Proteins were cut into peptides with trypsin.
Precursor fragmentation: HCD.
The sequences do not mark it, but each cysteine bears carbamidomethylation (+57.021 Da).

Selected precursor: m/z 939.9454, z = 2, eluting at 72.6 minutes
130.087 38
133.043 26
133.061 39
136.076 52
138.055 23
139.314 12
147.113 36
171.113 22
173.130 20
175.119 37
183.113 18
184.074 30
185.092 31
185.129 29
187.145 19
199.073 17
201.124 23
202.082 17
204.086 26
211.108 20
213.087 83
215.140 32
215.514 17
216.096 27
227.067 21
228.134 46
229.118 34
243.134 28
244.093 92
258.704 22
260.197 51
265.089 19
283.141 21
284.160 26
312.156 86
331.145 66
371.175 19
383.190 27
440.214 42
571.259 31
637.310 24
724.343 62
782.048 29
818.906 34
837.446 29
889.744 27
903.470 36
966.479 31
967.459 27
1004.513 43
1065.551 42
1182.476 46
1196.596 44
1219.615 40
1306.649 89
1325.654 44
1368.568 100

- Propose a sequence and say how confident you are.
  DQPDVQMVELSFDDLK
How sure: very strong
Other candidates: none

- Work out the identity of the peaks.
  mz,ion
130.087,y1-NH3
147.113,y1
216.096,a2
227.067,b2-NH3
244.093,b2
260.197,y2
312.156,internal PDV
440.214,internal QPDV
571.259,internal PDVQM
637.310,y5
724.343,y6
837.446,y7
966.479,y8
1065.551,y9
1196.596,y10
1306.649,y11-H2O